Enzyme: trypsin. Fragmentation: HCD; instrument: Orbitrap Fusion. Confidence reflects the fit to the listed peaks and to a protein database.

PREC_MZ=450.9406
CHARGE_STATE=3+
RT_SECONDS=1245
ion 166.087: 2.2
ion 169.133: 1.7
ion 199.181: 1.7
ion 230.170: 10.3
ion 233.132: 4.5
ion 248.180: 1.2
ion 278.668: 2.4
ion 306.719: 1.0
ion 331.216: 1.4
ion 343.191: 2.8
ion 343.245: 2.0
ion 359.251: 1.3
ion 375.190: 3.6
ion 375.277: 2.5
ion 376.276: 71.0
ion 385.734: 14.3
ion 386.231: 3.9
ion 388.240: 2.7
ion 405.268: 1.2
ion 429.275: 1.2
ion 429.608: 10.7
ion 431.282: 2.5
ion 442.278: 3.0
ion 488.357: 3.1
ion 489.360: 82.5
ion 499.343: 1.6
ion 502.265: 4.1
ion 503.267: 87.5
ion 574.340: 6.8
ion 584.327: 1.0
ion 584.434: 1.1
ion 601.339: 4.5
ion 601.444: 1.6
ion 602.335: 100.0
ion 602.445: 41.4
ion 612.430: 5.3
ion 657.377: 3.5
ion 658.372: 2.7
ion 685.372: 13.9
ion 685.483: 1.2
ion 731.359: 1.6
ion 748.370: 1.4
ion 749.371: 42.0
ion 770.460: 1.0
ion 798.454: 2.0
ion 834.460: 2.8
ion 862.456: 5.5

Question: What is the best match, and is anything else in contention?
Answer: (+229.16)-TGDVM(+15.99)ILK(+229.16) [0.99]

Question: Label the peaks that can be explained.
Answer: y1 +K(+229.16) at 376.28, y2 +L at 489.36, y3 +I at 602.45, b1 +(+229.16)-T at 331.22, b2 +G at 388.24, b3 +D at 503.27, b4 +V at 602.34, b5 +M(+15.99) at 749.37, b6 +I at 862.46, y1-NH3 at 359.25, y3-H2O at 584.43, y4-CH4SO at 685.48, b4-H2O at 584.33, b5-CH4SO at 685.37, b5-H2O at 731.36, b6-CH4SO at 798.45, a4 at 574.34, a6 at 834.46, parent-CH4SO³⁺ at 429.61, cleaved tag at 230.17

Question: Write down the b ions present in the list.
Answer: b1, b2, b3, b4, b5 and b6.

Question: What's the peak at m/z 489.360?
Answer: The peak at m/z 489.360 is the ion y2, which here means the last 2 residues (LK), charge 1+.

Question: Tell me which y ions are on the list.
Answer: y1, y2 and y3.

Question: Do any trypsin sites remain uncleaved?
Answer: None present.